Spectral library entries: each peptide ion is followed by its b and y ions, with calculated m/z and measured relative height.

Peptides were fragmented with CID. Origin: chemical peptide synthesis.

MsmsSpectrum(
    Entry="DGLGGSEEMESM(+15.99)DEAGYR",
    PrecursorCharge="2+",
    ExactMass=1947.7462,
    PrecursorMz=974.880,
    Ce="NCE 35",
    mz=np.array([286.140, 338.182, 343.161, 395.204, 400.183, 466.241, 487.215, 537.214, 595.283, 616.257, 667.255, 710.310, 745.300, 775.293, 803.803, 857.346, 876.340, 888.856, 944.378, 1005.383, 1073.420, 1092.415, 1204.461, 1239.450, 1333.504, 1354.477, 1462.546, 1483.520, 1549.578, 1554.557, 1611.578, 1663.621, 1774.642, 1776.705]),
    intensity=np.array([2, 4, 2, 32, 23, 20, 5, 1, 18, 17, 2, 37, 32, 9, 25, 13, 11, 16, 100, 14, 26, 8, 31, 8, 29, 8, 20, 12, 4, 14, 1, 7, 12, 19]),
    annotation=["b3", "y2", "b4", "y3", "b5", "y4", "b6", "y9++", "y5", "b7", "y11++", "y6", "b8", "y13++", "y14++", "y7", "b9", "y16++", "y8", "b10", "y9", "b11", "y10", "b12", "y11", "b13", "y12", "b14", "y13", "b15", "b16", "y15", "b17", "y16"]
)

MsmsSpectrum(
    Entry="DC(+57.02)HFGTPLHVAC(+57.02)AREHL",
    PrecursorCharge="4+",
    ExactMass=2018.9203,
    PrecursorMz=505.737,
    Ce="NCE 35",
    mz=np.array([185.440, 207.066, 209.119, 262.462, 269.161, 276.065, 286.141, 309.110, 313.174, 319.164, 355.824, 359.634, 364.850, 393.190, 398.203, 402.545, 408.161, 412.526, 413.124, 428.708, 434.896, 464.703, 465.869, 468.579, 487.586, 489.548, 533.232, 536.609, 541.582, 546.772, 554.305, 560.192, 582.766, 584.596, 603.314, 617.214, 618.285, 625.342, 651.840, 698.300, 702.364, 718.261, 730.875, 785.372, 804.409, 815.314, 856.409, 876.391, 928.398, 955.478, 1065.457, 1092.537, 1164.526, 1205.621]),
    intensity=np.array([2, 1, 3, 1, 2, 7, 4, 1, 1, 1, 1, 4, 37, 6, 3, 2, 13, 1, 15, 20, 85, 8, 13, 15, 25, 10, 14, 27, 2, 61, 4, 10, 100, 8, 13, 7, 10, 7, 33, 2, 11, 9, 8, 4, 5, 2, 10, 3, 8, 2, 1, 1, 1, 1]),
    annotation=["y4+++", "b3++", "y5+++", "y6+++", "y2", "b2", "y7+++", "b5++", "y5++", "y8+++", "b9+++", "b6++", "y9+++", "y6++", "y3", "y10+++", "b7++", "b11+++", "b3", "y7++", "y11+++", "b8++", "b12+++", "y12+++", "y13+++", "b13+++", "b9++", "y14+++", "b14+++", "y9++", "y4", "b4", "b10++", "b15+++", "y10++", "b5", "b11++", "y5", "y11++", "b12++", "y12++", "b6", "y13++", "y6", "y14++", "b7", "y7", "b15++", "b8", "y8", "b9", "y9", "b10", "y10"]
)

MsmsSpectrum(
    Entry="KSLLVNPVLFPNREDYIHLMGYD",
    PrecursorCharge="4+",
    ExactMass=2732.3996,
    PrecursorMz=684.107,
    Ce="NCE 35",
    mz=np.array([216.134, 271.189, 297.108, 328.211, 329.218, 354.130, 368.160, 376.737, 426.271, 442.302, 471.215, 482.813, 485.170, 493.633, 506.234, 509.230, 536.647, 541.371, 541.580, 556.347, 563.747, 574.989, 590.603, 598.254, 628.269, 628.298, 629.344, 655.414, 661.321, 667.039, 693.672, 706.319, 712.725, 731.686, 735.313, 750.420, 752.466, 763.341, 764.709, 802.403, 804.467, 811.867, 813.107, 840.098, 848.397, 851.535, 861.981, 867.461, 869.109, 885.401, 941.943, 943.512, 964.619, 991.477, 1000.054, 1011.460, 1040.004, 1068.584, 1111.687, 1125.126, 1126.487, 1203.102, 1219.157, 1259.644, 1622.727]),
    intensity=np.array([1, 1, 1, 1, 1, 1, 1, 6, 7, 2, 1, 4, 1, 1, 1, 1, 1, 6, 6, 6, 1, 1, 3, 1, 3, 3, 2, 18, 1, 1, 2, 1, 1, 2, 1, 2, 1, 1, 1, 1, 1, 32, 10, 1, 1, 5, 3, 62, 2, 34, 100, 14, 3, 1, 1, 1, 3, 1, 1, 1, 1, 1, 1, 1, 1]),
    annotation=["b2", "b5++", "y2", "b6++", "b3", "y3", "y6++", "b7++", "b8++", "b4", "y11+++", "b9++", "y4", "b13+++", "y8++", "y12+++", "b14+++", "b5", "y13+++", "b10++", "y9++", "b15+++", "y14+++", "y5", "y10++", "y15+++", "b16+++", "b6", "y16+++", "b17+++", "y17+++", "y11++", "b18+++", "y18+++", "y6", "b19+++", "b7", "y12++", "y19+++", "y20+++", "b14++", "y13++", "b21+++", "y21+++", "y7", "b8", "b15++", "b22+++", "y22+++", "y14++", "y15++", "b16++", "b9", "y16++", "b17++", "y8", "y17++", "b18++", "b10", "b19++", "y9", "y20++", "b21++", "y21++", "y13"]
)

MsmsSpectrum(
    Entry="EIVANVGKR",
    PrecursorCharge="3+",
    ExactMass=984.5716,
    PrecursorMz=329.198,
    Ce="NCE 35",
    mz=np.array([152.111, 175.119, 180.621, 230.156, 243.134, 287.177, 303.214, 322.696, 342.202, 360.235, 372.230, 413.239, 428.772, 459.304, 527.282, 573.347, 626.351, 644.384, 743.452]),
    intensity=np.array([1, 1, 1, 11, 1, 27, 1, 100, 1, 1, 76, 1, 1, 1, 1, 1, 1, 1, 1]),
    annotation=["y2++", "y1", "y3++", "y4++", "b2", "y5++", "y2", "y6++", "b3", "y3", "y7++", "b4", "y8++", "y4", "b5", "y5", "b6", "y6", "y7"]
)

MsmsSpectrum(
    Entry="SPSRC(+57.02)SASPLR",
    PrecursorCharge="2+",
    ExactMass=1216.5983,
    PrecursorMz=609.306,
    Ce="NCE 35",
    mz=np.array([175.119, 185.092, 272.124, 272.166, 288.203, 294.632, 338.148, 385.256, 395.697, 417.182, 428.225, 465.709, 472.288, 473.748, 517.264, 522.251, 543.325, 565.790, 588.256, 630.357, 675.288, 746.325, 790.388, 833.357, 930.410, 946.489, 1043.494, 1130.573]),
    intensity=np.array([14, 3, 16, 16, 2, 2, 20, 19, 4, 4, 14, 13, 16, 11, 41, 22, 22, 29, 100, 20, 9, 20, 44, 49, 5, 57, 62, 1]),
    annotation=["y1", "b2", "b3", "y5++", "y2", "b5++", "b6++", "y3", "y7++", "b8++", "b4", "b9++", "y4", "y8++", "y9++", "b10++", "y5", "y10++", "b5", "y6", "b6", "b7", "y7", "b8", "b9", "y8", "b10", "y10"]
)

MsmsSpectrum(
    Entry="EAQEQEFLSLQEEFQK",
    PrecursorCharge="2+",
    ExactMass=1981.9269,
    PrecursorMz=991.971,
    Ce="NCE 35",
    mz=np.array([329.146, 422.240, 458.188, 504.753, 551.282, 586.247, 680.325, 699.351, 715.289, 763.380, 808.384, 862.358, 891.931, 921.468, 927.449, 975.442, 1008.500, 1062.474, 1121.584, 1175.558, 1268.652, 1303.616, 1397.695, 1432.659, 1525.753, 1561.702, 1654.796, 1708.770, 1782.854, 1836.829]),
    intensity=np.array([1, 9, 2, 1, 10, 2, 23, 1, 6, 1, 38, 13, 8, 30, 1, 36, 100, 9, 33, 7, 34, 7, 18, 7, 7, 8, 4, 3, 1, 4]),
    annotation=["b3", "y3", "b4", "y8++", "y4", "b5", "y5", "y11++", "b6", "y12++", "y6", "b7", "y14++", "y7", "y15++", "b8", "y8", "b9", "y9", "b10", "y10", "b11", "y11", "b12", "y12", "b13", "y13", "b14", "y14", "b15"]
)

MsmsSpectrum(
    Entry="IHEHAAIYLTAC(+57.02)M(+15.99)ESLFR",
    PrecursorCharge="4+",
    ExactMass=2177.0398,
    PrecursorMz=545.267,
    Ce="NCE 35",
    mz=np.array([173.089, 175.119, 196.768, 218.139, 220.447, 251.150, 258.142, 259.130, 261.655, 294.648, 312.496, 322.187, 326.177, 330.167, 350.191, 380.193, 383.873, 386.709, 399.694, 407.552, 435.271, 460.896, 468.240, 479.710, 509.908, 515.228, 517.252, 522.303, 524.782, 552.922, 565.752, 575.306, 581.932, 588.289, 600.292, 610.825, 619.627, 622.294, 643.306, 651.346, 659.326, 668.650, 690.840, 703.826, 760.368, 764.358, 772.410, 795.886, 798.381, 828.879, 831.405, 872.395, 928.937, 935.473, 958.412, 964.456, 1002.471, 1029.449, 1032.985, 1048.557, 1130.497, 1149.605, 1220.642, 1243.581]),
    intensity=np.array([2, 6, 1, 1, 1, 3, 2, 2, 3, 4, 1, 24, 3, 8, 1, 3, 6, 14, 29, 11, 21, 13, 16, 100, 35, 30, 37, 57, 77, 8, 4, 47, 17, 5, 4, 25, 10, 7, 8, 47, 8, 5, 27, 14, 8, 14, 10, 1, 30, 7, 1, 4, 1, 3, 7, 1, 1, 1, 1, 1, 1, 1, 1, 1]),
    annotation=["b4+++", "y1", "b5+++", "y3++", "b6+++", "b2", "b7+++", "b4++", "y4++", "b5++", "b8+++", "y2", "y5++", "b6++", "b9+++", "b3", "b10+++", "b7++", "y6++", "b11+++", "y3", "b12+++", "b8++", "y7++", "b13+++", "y8++", "b4", "y4", "b9++", "b14+++", "y9++", "b10++", "b15+++", "b5", "y15+++", "b11++", "b16+++", "y10++", "y16+++", "y5", "b6", "b17+++", "b12++", "y11++", "y12++", "b13++", "b7", "y13++", "y6", "b14++", "y14++", "b15++", "b16++", "b8", "y7", "y16++", "b17++", "y8", "y17++", "b9", "y9", "b10", "b11", "y10"]
)

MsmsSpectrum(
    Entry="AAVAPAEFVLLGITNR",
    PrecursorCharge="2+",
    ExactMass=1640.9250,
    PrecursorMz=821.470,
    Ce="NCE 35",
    mz=np.array([242.150, 289.162, 313.187, 390.210, 410.240, 443.279, 481.277, 503.294, 560.315, 581.335, 610.320, 665.380, 673.399, 700.898, 750.433, 757.388, 786.483, 856.456, 885.552, 969.540, 1032.620, 1082.625, 1139.646, 1161.663, 1232.700, 1252.730, 1329.753, 1353.778, 1400.790, 1467.821, 1499.858]),
    intensity=np.array([2, 4, 8, 19, 1, 1, 2, 21, 100, 1, 5, 50, 33, 34, 2, 9, 26, 14, 12, 25, 13, 65, 19, 6, 3, 19, 65, 7, 6, 1, 1]),
    annotation=["b3", "y2", "b4", "y3", "b5", "y8++", "b6", "y4", "y5", "y10++", "b7", "y12++", "y6", "y13++", "y14++", "b8", "y7", "b9", "y8", "b10", "y9", "b11", "b12", "y10", "y11", "b13", "y12", "b14", "y13", "b15", "y14"]
)